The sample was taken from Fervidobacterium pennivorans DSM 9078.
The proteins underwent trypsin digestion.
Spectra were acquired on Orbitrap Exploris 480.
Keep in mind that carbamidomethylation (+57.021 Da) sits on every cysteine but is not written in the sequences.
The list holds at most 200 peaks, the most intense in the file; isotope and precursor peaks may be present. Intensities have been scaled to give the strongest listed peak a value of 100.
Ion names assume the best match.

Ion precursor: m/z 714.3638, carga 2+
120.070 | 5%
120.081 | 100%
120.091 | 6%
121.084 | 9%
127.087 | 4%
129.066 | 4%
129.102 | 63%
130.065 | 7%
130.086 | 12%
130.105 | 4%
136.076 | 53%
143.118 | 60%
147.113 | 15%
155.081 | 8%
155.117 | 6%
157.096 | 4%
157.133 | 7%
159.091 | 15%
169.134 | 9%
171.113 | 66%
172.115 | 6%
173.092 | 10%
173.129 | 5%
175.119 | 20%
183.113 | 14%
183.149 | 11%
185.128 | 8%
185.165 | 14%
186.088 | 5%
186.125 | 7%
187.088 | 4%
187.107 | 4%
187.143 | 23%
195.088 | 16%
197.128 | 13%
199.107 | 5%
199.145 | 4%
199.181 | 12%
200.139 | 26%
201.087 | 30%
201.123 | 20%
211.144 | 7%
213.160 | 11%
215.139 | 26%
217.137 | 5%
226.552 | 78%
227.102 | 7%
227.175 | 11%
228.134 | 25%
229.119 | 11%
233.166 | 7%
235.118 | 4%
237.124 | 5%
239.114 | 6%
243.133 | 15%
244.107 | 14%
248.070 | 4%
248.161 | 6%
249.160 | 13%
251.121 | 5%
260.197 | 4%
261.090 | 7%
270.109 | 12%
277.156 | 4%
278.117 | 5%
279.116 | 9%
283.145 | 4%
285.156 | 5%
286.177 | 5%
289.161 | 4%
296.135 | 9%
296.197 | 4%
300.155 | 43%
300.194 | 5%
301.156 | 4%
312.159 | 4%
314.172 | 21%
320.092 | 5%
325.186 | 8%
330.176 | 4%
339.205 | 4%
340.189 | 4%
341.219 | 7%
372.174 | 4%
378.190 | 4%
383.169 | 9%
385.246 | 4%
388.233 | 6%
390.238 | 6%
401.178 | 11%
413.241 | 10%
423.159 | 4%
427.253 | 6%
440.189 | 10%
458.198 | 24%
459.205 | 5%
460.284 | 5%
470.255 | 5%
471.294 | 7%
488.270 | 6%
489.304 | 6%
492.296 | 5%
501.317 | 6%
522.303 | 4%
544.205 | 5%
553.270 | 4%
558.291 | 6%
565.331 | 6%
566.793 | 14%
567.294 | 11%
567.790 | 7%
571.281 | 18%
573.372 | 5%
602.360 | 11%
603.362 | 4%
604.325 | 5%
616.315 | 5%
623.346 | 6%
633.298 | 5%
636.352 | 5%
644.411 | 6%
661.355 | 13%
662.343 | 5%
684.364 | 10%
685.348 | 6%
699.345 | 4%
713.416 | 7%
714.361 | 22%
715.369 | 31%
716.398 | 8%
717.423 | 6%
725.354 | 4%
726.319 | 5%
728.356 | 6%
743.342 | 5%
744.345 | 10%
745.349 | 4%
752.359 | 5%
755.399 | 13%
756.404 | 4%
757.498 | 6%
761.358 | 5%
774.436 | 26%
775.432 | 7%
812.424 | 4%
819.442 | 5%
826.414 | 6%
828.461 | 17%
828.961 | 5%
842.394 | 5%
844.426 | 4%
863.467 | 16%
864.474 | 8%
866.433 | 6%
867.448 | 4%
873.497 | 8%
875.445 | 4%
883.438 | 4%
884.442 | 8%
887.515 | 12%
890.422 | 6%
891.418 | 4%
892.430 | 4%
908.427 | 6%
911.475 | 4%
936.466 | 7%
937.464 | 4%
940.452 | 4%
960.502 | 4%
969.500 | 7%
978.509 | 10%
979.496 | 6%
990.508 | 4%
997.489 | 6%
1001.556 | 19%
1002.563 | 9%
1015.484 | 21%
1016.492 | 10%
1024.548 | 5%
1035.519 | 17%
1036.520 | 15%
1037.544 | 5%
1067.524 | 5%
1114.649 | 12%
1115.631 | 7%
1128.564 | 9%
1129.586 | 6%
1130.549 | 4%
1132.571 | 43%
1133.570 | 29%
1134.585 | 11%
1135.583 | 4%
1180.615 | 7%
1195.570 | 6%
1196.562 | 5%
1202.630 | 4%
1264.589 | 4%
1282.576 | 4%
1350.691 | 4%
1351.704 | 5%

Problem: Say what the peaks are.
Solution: y4 401.178 | y5 +G 458.198 | y6 +I 571.281 | y7 +L 684.364 | y8 +A 755.399 | y9 +E 884.442 | y10 +M 1015.484 | y11 +I 1128.564 | b2 +GL 171.113 | b3 +E 300.155 | b4 +I 413.241 | b7 +MEA 744.345 | y4-H2O 383.169 | y5-H2O 440.189 | y6-H2O 553.270 | y9-H2O 866.433 | y10-H2O 997.489 | a2 143.118 | a4 385.246 | precursor++ 714.361 | internal GHT 296.135 | internal EAL 314.172 | internal EALI 427.253 | b2 iso1 172.115 | b3 iso1 301.156 | y5 iso1 459.205 | b7 iso1 745.349 | y8 iso1 756.404 | y10 iso1 1016.492

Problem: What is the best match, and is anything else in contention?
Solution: GLEIMEALIGHTSG [99%]

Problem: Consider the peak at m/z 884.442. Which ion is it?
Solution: m/z: 884.442 | Ion: y9 | Description: the last 9 residues (EALIGHTSG), charge 1+

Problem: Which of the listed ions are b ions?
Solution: b2, b3, b4 and b7.

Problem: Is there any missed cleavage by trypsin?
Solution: No, none.